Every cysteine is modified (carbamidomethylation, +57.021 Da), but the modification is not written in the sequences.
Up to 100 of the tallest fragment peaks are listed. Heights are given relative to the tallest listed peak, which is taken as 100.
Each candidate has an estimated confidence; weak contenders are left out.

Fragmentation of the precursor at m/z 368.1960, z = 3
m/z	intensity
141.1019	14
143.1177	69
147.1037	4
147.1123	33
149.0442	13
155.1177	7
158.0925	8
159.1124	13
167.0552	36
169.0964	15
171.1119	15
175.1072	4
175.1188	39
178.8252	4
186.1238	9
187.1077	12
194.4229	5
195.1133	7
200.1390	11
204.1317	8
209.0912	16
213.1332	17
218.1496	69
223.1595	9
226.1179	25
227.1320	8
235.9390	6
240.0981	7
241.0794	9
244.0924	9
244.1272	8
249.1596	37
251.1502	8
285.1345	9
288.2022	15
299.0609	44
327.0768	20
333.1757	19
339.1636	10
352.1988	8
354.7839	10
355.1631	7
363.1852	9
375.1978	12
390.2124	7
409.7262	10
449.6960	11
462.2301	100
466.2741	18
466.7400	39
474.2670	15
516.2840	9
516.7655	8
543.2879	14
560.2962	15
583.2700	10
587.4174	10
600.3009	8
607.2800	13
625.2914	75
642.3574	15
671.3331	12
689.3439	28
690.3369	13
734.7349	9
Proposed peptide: AVDKENLDAK (0.99)
Modified residues: none | Theoretical neutral mass: 1101.5666 Da | Mass error: -0.4 ppm | Matched intensity: 27% | Cleavages seen: 6 of 9 | Organism: Homo sapiens | Order not shown by the fragments: A1-V2, D3-K4, N6-L7
Matched peaks: {"147.1123": "y1 +K", "218.1496": "y2 +A", "333.1757": "y3 +D", "560.2962": "y5 +NL", "689.3439": "y6 +E", "466.7400": "y8 2+ +DK", "171.1119": "b2 +AV", "200.1390": "y2-H2O", "671.3331": "y6-H2O", "143.1177": "a2"}

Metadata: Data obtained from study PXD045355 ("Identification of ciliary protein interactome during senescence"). Biological source: Homo sapiens. The study asks how the ciliary protein FBF1 moves from the ciliary base to the nucleus during senescence in stressed renal epithelial cells. BirA-based proximity labelling with FBF1 as bait (compared with BirA alone) was done in unirradiated cells and 10 days after ionizing radiation. APEX2 proximity labelling with CENEXIN1 (ODF2) as bait (compared with APEX2 alone) identified further interactors. Sample conditions: strain: RPTEC/TERT1; material: renal proximal tubular epithelial cells; genotype: APEX2 only; extract: streptavidin enrichment of biotinylated proteins. Enzyme used for proteolysis: trypsin. MS instrument: Q Exactive.